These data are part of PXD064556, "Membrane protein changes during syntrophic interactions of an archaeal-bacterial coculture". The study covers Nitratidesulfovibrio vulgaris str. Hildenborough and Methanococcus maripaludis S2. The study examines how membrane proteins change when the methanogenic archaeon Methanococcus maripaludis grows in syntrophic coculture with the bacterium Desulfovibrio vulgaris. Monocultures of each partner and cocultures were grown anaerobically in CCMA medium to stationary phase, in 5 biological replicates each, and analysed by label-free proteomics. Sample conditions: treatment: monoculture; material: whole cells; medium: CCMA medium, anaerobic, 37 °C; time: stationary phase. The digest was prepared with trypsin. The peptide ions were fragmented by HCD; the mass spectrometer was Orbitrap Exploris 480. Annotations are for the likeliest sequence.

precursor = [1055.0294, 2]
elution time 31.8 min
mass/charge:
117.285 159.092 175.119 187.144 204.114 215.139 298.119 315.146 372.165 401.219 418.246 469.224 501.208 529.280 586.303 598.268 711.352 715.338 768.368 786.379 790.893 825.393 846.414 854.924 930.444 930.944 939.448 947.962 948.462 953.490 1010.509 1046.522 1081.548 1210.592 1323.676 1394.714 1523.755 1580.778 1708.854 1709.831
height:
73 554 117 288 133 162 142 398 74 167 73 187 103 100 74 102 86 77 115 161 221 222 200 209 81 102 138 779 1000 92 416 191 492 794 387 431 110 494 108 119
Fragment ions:
175.119	y1 +R
469.224	y3 +MY
598.268	y4 +E
711.352	y5 +L
825.393	y6 +N
953.490	y7 +K
1010.509	y8 +G
1081.548	y9 +A
1210.592	y10 +E
1323.676	y11 +I
1394.714	y12 +A
1523.755	y13 +E
1580.778	y14 +G
790.893	y14^2+
854.924	y15^2+ +Q
947.962	y16^2+ +W
215.139	b2 +TI
401.219	b3 +W
529.280	b4 +Q
586.303	b5 +G
715.338	b6 +E
786.379	b7 +A
846.414	y15-NH3^2+
939.448	y16-NH3^2+
768.368	b7-H2O
187.144	a2
1046.522	prec-NH3^2+
315.146	internal-WQ
372.165	internal-WQG
501.208	internal-WQGE
159.092	immonium W
948.462	y16^2+ isotope
First choice: TIWQGEAIEAGKNLEMYR
Chance of being right: 0.99
Next best: -
Molecular formula: C93H145N25O29S
Theoretical neutral mass: 2108.0361 Da
Explained intensity: 91%
Cleavages seen: 15 of 17
Protein match: Tungsten containing formylmethanofuran dehydrogenase, subunit D (fwdD, Q6LXU9)
Organism: Methanococcus maripaludis
Neutral mass: 2108.044 Da
Stretches of unproven order: T1-I2, M16-Y17